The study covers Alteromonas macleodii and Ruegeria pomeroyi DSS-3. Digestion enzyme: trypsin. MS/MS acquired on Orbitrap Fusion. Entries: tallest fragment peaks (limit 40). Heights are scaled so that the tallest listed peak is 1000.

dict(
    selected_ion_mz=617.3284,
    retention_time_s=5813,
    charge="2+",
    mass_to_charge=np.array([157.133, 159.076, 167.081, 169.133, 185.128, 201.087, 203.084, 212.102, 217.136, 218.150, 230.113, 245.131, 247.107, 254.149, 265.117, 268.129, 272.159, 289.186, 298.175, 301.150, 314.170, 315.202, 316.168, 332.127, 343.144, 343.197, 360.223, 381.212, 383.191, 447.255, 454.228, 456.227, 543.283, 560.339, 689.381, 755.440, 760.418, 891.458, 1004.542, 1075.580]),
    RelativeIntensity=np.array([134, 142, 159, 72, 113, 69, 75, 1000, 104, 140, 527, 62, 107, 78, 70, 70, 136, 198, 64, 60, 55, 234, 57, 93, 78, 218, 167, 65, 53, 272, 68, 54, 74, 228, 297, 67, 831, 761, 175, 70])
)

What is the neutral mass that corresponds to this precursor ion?
Computed: 1232.642 Da. Method: (m/z − 1.00728) × 2.

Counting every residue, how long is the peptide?
A total of 13 residues.

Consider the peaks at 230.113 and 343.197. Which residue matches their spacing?
They sit 113.084 apart, and that matches leucine or isoleucine (L/I) (residue mass 113.084).

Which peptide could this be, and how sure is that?
1. ASALMAELSAAAK (0.99)

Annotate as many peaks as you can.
{"157.133": "internal AL-CO", "159.076": "b2", "185.128": "internal AL", "201.087": "internal AE", "203.084": "internal MA", "212.102": "b3-H2O", "217.136": "internal LM-CO", "218.150": "y2", "230.113": "b3", "245.131": "internal LM", "272.159": "y3-NH3", "289.186": "y3", "301.150": "internal SAAA", "314.170": "internal AEL", "315.202": "a4", "316.168": "internal ALM", "332.127": "internal MAE", "343.197": "b4", "360.223": "y4", "447.255": "y5", "456.227": "b5-H2O", "560.339": "y6", "689.381": "y7", "760.418": "y8", "891.458": "y9", "1004.542": "y10", "1075.580": "y11"}